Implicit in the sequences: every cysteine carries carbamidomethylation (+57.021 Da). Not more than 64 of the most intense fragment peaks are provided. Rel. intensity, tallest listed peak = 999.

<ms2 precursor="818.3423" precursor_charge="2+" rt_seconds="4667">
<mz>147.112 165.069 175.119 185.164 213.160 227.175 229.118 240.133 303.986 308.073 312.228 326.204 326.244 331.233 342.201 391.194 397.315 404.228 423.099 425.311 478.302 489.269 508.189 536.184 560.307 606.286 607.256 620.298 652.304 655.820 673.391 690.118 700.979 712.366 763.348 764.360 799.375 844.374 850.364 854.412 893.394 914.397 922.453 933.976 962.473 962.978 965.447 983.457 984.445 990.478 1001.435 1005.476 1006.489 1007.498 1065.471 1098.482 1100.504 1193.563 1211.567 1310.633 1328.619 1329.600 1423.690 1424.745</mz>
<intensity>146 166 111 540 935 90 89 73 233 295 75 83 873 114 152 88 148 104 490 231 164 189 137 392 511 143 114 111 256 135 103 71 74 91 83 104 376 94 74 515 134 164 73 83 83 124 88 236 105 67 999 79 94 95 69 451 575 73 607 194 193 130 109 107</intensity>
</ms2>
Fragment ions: y1 = 175.119, b2 = 308.073, y3 = 391.194, b3 = 423.099, a4 = 508.189, b4 = 536.184, y6 = 652.304, y7 = 799.375, y8 = 914.397, y9 = 1001.435, y10 = 1100.504, y12 = 1328.619
Peptide call: M(ox)CDLVSDFGGFSER
Confidence: 99%
Could also be: n/a
Calculated mass: 1634.6705 Da | Precursor mass error: -0.3 ppm | Backbone bonds with an ion: 9 of 13 | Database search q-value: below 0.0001 | Protein's organism: Bos taurus | Residues the ladder does not order: M1-C2, G9-F11, S12-E13
Looks chimeric with: VLLVIDEPHTDWAK (2+), giving y1 = 147.112, b2 = 213.160, b3 = 326.244, y3 = 404.228, b4 = 425.311, y7 = 854.412, y8 = 983.457, y9 = 1098.482, y10 = 1211.567, y11 = 1310.633

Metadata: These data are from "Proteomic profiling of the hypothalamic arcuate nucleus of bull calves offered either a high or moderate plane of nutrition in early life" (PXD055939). The sample originates from Bos taurus. Conditions of this sample: material: hypothalamic arcuate nucleus. Protease used: trypsin. Peptides were fragmented with HCD and the spectra were recorded on Q Exactive HF.